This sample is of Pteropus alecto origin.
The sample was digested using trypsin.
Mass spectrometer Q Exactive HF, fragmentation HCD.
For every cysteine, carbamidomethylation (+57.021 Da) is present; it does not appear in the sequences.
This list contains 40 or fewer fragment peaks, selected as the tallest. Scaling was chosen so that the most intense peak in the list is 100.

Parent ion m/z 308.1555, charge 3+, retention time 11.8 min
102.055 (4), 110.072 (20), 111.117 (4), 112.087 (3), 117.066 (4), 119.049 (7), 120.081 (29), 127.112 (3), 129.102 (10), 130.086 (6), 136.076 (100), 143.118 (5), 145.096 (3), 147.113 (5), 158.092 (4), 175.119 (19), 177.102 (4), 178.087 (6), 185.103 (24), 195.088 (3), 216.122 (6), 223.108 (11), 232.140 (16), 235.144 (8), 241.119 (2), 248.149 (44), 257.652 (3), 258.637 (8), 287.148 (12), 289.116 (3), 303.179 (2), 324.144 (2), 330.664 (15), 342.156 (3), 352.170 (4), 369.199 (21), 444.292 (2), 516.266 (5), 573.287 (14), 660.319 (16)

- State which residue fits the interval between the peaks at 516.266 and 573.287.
  Delta = 57.021; match: glycine (G) (residue mass 57.021).

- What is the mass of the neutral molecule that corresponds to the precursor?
  921.445 Da [(m/z − 1.00728) × 3].

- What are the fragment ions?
  175.119 y1 +R | 232.140 y2 +G | 369.199 y3 +H | 185.103 y3++ | 516.266 y4 +F | 258.637 y4++ | 573.287 y5 +G | 287.148 y5++ | 660.319 y6 +S | 330.664 y6++ | 158.092 y1-NH3 | 352.170 y3-NH3 | 235.144 a2 | 195.088 HG internal | 342.156 GFH internal | 110.072 immonium H | 112.087 immonium R-NH3 | 120.081 immonium F | 136.076 immonium Y

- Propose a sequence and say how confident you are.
  VYSGFHGR - 0.99